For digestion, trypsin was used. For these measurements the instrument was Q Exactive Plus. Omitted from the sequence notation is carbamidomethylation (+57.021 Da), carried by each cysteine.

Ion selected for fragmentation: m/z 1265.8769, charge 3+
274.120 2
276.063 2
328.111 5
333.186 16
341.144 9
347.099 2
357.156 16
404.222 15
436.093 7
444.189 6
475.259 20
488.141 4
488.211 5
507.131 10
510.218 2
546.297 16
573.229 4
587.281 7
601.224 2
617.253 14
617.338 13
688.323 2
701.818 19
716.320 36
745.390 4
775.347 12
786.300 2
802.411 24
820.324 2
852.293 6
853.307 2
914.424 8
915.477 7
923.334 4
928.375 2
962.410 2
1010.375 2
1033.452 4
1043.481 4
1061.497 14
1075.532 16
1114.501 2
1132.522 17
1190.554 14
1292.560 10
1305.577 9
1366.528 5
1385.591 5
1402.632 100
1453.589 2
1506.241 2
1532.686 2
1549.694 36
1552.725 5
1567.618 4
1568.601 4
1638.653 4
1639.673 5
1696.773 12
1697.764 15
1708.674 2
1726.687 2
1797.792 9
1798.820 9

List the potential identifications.
VPDQFEPTFACCDASCLTFFPDDCLGQAAAAGTR [near certain]

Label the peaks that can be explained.
274.120  int. CL
276.063  int. CD
328.111  int. PDD
333.186  y3
341.144  int. PDQ
347.099  int. CDA
404.222  y4
436.093  int. CCD
475.259  y5
488.141  int. PDDC
488.211  int. PDQF
507.131  int. ACCD
546.297  y6
587.281  b5
601.224  int. PDDCL
617.253  int. PDQFE
617.338  y7
688.323  a6
701.818  y14^2
716.320  b6
745.390  y8
775.347  y15^2
802.411  y9
914.424  b8
1043.481  b9-18
1061.497  b9
1075.532  y11
1114.501  b10-18
1132.522  b10
1190.554  y12
1292.560  b11
1305.577  y13
1385.591  y14-17
1402.632  y14
1532.686  y15-17
1549.694  y15
1567.618  b13
1638.653  b14
1696.773  y16
1697.764  y16 iso1
1708.674  b15-17
1797.792  y17

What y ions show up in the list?
y3, y4, y5, y6, y7, y8, y9, y11, y12, y13, y14, y15, y16 and y17.

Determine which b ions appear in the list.
b5, b6, b8, b9, b10, b11, b13 and b14.

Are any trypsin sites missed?
None.